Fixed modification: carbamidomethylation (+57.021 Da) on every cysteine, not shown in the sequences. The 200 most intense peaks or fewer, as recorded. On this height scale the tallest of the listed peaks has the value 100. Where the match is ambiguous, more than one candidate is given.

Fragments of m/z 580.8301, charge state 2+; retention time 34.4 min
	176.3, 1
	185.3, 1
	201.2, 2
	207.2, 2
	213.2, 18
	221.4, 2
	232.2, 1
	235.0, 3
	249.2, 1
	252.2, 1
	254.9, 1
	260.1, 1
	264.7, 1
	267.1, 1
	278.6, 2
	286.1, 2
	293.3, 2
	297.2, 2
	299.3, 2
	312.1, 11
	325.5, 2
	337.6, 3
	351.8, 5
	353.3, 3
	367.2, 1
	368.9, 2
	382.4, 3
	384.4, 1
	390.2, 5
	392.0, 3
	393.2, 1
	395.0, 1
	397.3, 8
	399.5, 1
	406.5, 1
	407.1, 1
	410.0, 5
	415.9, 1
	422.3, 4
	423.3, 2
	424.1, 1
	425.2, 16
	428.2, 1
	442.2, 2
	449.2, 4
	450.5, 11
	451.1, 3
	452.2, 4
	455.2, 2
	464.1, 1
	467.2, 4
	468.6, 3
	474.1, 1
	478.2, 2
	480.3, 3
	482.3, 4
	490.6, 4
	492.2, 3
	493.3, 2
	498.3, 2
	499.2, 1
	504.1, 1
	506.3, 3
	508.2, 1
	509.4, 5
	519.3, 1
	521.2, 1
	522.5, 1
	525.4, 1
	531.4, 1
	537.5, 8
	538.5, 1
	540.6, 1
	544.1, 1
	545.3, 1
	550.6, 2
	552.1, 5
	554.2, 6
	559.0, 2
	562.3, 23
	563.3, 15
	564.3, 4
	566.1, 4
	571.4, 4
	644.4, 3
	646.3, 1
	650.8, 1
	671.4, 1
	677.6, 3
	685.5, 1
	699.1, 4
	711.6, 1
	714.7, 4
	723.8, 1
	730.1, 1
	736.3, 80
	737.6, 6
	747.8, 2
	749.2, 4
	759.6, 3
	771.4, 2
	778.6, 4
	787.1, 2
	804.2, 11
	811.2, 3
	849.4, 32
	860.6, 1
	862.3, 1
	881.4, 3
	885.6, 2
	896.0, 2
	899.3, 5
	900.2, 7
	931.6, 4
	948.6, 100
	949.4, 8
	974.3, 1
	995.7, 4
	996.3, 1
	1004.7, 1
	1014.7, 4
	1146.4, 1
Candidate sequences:
#1 VIVLPESFEK, high, 98%
Modifications: none
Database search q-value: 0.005
Taxon: Anaerotignum neopropionicum
Order not fixed by the main ion series: V1-I2, P5-E9
What each peak is:
736.3 y6
849.4 y7
948.6 y8
213.2 b2
312.1 b3
425.2 b4
1014.7 b9
492.2 y4-H2O
397.3 a4
949.4 y8 isotope

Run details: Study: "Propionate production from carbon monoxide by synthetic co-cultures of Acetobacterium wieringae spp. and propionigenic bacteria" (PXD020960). The study's record names Acetobacterium wieringae and Anaerotignum neopropionicum DSM 3847. Sample details: strain: Acetobacterium wieringae strain JM + Anaerotignum neopropionicum DSM 3847; material: cell pellet; treatment: carbon monoxide with 20 mM acetate; medium: basal medium with 1 mM formate, 0.1 g/L yeast extract, 20 mM acetate, CO/N2/CO2 (50:30:20) headspace; time: day 15; extract: SDS lysate, in-gel trypsin digest; fraction: gel slice 2. Enzymatic digestion was performed using trypsin. The spectra come from LTQ Orbitrap, and fragmentation was by CID. Fragment masses are of low resolution, good to about 0.5 m/z.